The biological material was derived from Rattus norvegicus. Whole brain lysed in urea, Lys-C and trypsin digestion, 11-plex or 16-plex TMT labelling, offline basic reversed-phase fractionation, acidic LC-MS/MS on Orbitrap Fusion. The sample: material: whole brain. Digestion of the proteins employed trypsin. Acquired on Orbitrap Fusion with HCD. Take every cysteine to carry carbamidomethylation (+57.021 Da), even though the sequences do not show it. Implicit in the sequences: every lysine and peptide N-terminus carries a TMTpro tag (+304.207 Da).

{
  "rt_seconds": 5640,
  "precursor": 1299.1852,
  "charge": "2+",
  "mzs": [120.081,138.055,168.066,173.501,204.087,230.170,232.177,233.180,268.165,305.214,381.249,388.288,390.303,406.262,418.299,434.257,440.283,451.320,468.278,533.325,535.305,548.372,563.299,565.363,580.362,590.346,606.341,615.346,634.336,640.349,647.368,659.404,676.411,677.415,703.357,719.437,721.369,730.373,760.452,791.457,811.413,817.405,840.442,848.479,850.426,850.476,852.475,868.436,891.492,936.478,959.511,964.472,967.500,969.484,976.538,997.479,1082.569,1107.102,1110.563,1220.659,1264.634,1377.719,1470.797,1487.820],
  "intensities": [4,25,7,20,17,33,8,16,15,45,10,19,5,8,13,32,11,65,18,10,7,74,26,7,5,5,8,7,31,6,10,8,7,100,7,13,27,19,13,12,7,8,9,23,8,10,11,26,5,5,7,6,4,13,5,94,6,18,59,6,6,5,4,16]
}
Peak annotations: 451.320 y1 | 580.362 y2 | 677.415 y3 | 791.457 y4 | 848.479 y5 | 976.538 y6 | 1220.659 y8 | 1487.820 y11 | 1082.569 y17²⁺ | 434.257 b1 | 563.299 b2 | 634.336 b3 | 721.369 b4 | 868.436 b5 | 997.479 b6 | 1110.563 b7 | 1264.634 b9 | 1377.719 b10 | 659.404 y3-H2O | 959.511 y6-NH3 | 1470.797 y11-NH3 | 703.357 b4-H2O | 850.426 b5-H2O | 406.262 a1 | 535.305 a2 | 606.341 a3 | 840.442 a5 | 969.484 a6 | 268.165 int(LPG) | 381.249 int(LPGL) | 640.349 int(PGLLMQ) | 120.081 F immonium | 305.214 intact tag
First choice: EEASFELPGLLMQGNPEK
Estimated confidence: 90%
Other possibilities: none
Modified residues: only the fixed ones; Chemical formula: C103[13C]14H187N23[15N]4O36S; Calculated mass: 2596.3704 Da; Mass error: -5.6 ppm; Bond coverage: 15 of 17; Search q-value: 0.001; Protein match: Rab11 family-interacting protein 2 (Rab11fip2, A0A8I6A8W0); Position in protein: 62-79; Stretches of unproven order: P8-G9, L11-M12